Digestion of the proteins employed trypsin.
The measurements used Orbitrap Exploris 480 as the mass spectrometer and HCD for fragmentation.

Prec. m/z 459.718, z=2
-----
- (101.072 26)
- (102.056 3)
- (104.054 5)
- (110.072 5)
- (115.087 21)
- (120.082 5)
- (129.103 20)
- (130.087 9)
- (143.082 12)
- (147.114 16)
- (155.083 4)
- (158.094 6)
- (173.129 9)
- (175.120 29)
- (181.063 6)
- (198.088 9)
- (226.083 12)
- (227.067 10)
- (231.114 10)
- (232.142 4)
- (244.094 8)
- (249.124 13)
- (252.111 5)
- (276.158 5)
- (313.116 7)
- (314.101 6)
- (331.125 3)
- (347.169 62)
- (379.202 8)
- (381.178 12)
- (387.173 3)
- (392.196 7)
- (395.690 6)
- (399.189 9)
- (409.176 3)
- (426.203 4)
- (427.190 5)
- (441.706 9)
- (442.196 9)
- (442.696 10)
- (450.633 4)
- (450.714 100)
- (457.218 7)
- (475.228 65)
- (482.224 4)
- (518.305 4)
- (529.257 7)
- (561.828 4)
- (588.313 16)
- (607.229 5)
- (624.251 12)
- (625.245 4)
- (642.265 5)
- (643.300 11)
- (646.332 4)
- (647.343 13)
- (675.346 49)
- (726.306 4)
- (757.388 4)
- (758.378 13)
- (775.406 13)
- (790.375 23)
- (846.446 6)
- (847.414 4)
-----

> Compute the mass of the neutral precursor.
917.421 Da, where the mass equals 2 times (m/z − 1.00728).

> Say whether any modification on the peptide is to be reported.
Negative.

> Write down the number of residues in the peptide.
The peptide has 8 residues.

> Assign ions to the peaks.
{"y1 +R": 175.120, "y3 +GD": 347.169, "y4 +Q": 475.228, "y5 +L": 588.313, "y6 +S": 675.346, "y7 +D": 790.375, "y7(2+)": 395.690, "b2 +QD": 244.094, "b3 +S": 331.125, "y1-NH3": 158.094, "y4-H2O": 457.218, "y7-NH3(2+)": 387.173, "b2-H2O": 226.083, "b2-NH3": 227.067, "b3-H2O": 313.116, "b3-NH3": 314.101, "b4-H2O": 426.203, "b7-H2O": 726.306, "a1": 101.072, "precursor-H2O(2+)": 450.714}

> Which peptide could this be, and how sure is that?
QDSLQGDR (confident, 99%)
Likely interfering peptide: EFNHNMK, charge 2, m/z 460.21; its peaks: y1 147.114, y3 392.196, y4 529.257, b5 642.265, y5 643.300